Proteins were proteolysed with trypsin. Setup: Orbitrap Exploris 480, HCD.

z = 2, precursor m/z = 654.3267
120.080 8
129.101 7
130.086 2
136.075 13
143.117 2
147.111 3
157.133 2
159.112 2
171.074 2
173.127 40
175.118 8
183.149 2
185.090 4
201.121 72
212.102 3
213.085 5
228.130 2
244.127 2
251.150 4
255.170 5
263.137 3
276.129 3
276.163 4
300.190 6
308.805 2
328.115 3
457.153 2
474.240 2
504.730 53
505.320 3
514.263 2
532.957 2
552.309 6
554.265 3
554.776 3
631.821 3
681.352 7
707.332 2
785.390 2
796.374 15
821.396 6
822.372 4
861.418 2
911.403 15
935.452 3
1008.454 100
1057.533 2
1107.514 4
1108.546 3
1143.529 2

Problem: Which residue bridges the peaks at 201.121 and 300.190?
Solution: The step is 99.069; valine (V) has residue mass 99.068 and matches it.

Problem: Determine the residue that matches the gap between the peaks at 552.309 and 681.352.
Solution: Delta = 129.043; match: glutamate (E) (residue mass 129.043).

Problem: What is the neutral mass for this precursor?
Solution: The neutral mass is 1306.639 Da, from (m/z − 1.00728) × 2.

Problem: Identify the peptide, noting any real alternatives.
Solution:
* SLVPDDEYLTR | high

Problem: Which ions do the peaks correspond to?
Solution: 136.075 = Y immonium; 173.127 = a2; 175.118 = y1; 185.090 = internal PD-CO; 201.121 = b2; 213.085 = internal PD; 276.163 = y2; 300.190 = b3; 457.153 = internal PDDE; 504.730 = y8 2+; 552.309 = y4; 554.265 = y9 2+; 681.352 = y5; 796.374 = y6; 911.403 = y7; 1008.454 = y8; 1107.514 = y9

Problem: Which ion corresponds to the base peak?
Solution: For m/z 1008.454, the assignment is y8: the last 8 residues (PDDEYLTR), charge 1+.

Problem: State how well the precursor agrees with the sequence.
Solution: The calculated value is m/z 654.3275, and the resulting error is -1.3 ppm.